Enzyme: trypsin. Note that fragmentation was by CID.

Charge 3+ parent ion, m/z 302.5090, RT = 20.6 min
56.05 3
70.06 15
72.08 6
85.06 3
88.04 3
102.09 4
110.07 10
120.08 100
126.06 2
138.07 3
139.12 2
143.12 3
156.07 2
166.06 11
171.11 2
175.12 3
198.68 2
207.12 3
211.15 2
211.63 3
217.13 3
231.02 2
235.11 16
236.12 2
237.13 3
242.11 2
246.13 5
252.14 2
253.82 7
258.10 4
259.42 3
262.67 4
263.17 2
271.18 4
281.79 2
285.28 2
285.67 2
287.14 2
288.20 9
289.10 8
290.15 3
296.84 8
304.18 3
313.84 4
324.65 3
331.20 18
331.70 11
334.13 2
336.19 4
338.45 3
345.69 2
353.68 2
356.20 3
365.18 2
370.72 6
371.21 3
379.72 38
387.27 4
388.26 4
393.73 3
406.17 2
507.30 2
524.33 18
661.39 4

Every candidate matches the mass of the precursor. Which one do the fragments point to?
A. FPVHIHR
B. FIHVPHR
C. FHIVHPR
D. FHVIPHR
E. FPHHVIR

E
Matches among the b and y ions: 3 for A, 1 for B, 1 for C, 1 for D and 7 for E.

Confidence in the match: very strong
Ions assigned: 70.06 immonium P, 72.08 immonium V, 110.07 immonium H, 120.08 immonium F, 217.13 a2, 237.13 int. HV, 262.67 y4 2+, 271.18 y2-NH3, 288.20 y2, 296.84 p-NH3 3+, 331.20 y5 2+, 371.21 y6-NH3 2+, 379.72 y6 2+, 387.27 y3, 507.30 y4-NH3, 524.33 y4, 661.39 y5